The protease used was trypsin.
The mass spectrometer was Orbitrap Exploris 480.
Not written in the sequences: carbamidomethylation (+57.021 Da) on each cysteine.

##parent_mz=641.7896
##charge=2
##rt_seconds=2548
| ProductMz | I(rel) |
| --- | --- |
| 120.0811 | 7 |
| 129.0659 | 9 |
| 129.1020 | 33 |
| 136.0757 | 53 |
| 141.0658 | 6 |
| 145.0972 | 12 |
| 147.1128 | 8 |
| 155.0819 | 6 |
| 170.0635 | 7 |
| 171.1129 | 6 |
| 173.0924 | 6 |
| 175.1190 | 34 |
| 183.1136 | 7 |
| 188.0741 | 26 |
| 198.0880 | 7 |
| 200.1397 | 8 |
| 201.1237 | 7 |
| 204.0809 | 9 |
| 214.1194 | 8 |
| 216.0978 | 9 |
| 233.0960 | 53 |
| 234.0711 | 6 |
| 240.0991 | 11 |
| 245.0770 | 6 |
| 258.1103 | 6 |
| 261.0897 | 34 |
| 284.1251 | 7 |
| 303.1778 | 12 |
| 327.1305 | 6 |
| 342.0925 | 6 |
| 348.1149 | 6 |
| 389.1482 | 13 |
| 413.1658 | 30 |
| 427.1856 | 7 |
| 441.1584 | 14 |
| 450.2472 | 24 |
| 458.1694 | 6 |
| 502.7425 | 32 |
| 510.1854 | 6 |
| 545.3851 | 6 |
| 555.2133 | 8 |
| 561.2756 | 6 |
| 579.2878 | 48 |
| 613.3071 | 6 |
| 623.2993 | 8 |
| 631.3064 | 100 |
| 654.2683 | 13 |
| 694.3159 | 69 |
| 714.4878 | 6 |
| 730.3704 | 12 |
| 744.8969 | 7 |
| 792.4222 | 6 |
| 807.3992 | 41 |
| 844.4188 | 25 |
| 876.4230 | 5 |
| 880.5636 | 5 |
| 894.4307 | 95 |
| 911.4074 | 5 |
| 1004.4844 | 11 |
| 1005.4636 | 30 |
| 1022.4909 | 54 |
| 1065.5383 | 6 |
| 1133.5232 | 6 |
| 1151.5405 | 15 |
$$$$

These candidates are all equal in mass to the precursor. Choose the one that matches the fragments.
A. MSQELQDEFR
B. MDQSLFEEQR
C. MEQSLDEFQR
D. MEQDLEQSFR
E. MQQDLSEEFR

C fits best. Match counts for b and y ions: 4 for A, 3 for B, 11 for C, 6 for D and 2 for E.

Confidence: near certain
Peak annotations:
  175.1190 y1
  303.1778 y2
  450.2472 y3
  579.2878 y4
  694.3159 y5
  807.3992 y6
  894.4307 y7
  1022.4909 y8
  1151.5405 y9
  261.0897 b2
  389.1482 b3
  561.2756 y4-H2O
  876.4230 y7-H2O
  1004.4844 y8-H2O
  1005.4636 y8-NH3
  502.7425 y8-H2O^2
  1133.5232 y9-H2O
  458.1694 b4-H2O
  233.0960 a2
  183.1136 int(SL-H2O)
  198.0880 int(QS-H2O)
  201.1237 int(SL)
  216.0978 int(QS)
  240.0991 int(EQ-H2O)
  245.0770 int(DE)
  258.1103 int(EQ)
  120.0811 Imm-F